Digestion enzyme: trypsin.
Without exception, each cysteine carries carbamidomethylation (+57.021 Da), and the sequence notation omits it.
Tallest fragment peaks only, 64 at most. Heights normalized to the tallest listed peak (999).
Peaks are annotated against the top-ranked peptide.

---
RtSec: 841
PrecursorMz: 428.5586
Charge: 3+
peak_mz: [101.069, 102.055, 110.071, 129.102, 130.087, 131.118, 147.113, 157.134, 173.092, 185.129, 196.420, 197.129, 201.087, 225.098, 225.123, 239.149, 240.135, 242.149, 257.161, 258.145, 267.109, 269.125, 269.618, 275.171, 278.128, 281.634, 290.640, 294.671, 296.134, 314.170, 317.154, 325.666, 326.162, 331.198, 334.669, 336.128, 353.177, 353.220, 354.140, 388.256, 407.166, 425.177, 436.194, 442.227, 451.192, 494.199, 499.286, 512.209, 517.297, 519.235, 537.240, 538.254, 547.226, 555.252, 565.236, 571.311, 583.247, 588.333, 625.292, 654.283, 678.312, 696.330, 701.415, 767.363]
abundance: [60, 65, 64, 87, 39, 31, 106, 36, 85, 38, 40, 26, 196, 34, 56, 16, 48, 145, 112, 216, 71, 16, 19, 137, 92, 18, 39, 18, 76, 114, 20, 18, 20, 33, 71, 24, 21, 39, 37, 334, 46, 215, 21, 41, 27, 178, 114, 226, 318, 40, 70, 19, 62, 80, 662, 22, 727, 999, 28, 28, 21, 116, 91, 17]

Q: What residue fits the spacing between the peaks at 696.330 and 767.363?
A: Delta = 71.033; match: alanine (A) (residue mass 71.037).

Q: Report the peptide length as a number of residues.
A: Number of residues: 12.

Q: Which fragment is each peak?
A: 147.113 y1; 275.171 y2; 388.256 y3; 517.297 y4; 588.333 y5; 294.671 y5 2+; 701.415 y6; 296.134 b3; 425.177 b4; 512.209 b5; 583.247 b6; 696.330 b7; 767.363 b8; 129.102 y1-H2O; 130.087 y1-NH3; 257.161 y2-H2O; 258.145 y2-NH3; 499.286 y4-H2O; 571.311 y5-NH3; 278.128 b3-H2O; 407.166 b4-H2O; 494.199 b5-H2O; 565.236 b6-H2O; 555.252 a6; 157.134 int AI-CO; 173.092 int AE-CO; 185.129 int AI; 201.087 int AE; 225.098 int SH; 242.149 int LQ; 267.109 int HE; 314.170 int IAE; 336.128 int SHE-H2O; 354.140 int SHE; 442.227 int AELQ; 102.055 immonium E; 110.071 immonium H

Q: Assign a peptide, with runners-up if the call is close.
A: ASHESAIAELQK
Assignment confidence: near certain, 99%

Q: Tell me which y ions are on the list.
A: y1, y2, y3, y4, y5 and y6.